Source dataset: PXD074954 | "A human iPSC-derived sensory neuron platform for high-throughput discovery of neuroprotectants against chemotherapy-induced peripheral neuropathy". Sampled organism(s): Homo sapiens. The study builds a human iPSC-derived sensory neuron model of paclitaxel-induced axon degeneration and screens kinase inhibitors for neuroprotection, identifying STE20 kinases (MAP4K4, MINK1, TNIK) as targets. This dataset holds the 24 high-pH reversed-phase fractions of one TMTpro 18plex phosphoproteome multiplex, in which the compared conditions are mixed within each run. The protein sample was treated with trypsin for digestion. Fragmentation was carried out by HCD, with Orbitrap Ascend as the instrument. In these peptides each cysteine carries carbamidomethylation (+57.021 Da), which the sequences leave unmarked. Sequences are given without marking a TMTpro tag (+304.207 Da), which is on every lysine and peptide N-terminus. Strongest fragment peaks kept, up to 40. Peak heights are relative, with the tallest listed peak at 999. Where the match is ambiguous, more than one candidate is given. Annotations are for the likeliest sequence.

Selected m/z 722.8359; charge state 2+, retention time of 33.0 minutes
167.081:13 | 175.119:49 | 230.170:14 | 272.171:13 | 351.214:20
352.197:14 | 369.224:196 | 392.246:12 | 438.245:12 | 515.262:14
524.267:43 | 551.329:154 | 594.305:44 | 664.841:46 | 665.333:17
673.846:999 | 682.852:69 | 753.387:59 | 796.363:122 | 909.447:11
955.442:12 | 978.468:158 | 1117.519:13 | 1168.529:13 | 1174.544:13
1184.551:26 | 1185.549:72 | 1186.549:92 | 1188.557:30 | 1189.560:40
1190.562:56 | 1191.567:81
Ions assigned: precursor-H3PO4 2+ (673.846), y3 (369.224), b7-H3PO4 (978.468), y5-H3PO4 (551.329), b5 (796.363), y7-H3PO4 (753.387), y1 (175.119), b3 (594.305), y3-H2O (351.214), y3-NH3 (352.197), y2 (272.171), y4-H3PO4 (438.245), b1 (392.246), y9-H3PO4 (955.442), b6 (909.447)
Leading candidate: SSDSDLS(+79.97)PPR [confident]
Elemental formula: C50[13C]7H95N14[15N]2O25P; Calculated monoisotopic mass: 1443.6567 Da; Mass error: +0.3 ppm; Intensity explained: 74%; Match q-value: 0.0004; Protein: BUD13 homolog (BUD13, Q9BRD0); Taxon: Homo sapiens; Residues whose order the peaks leave open: S2-D3, S4-D5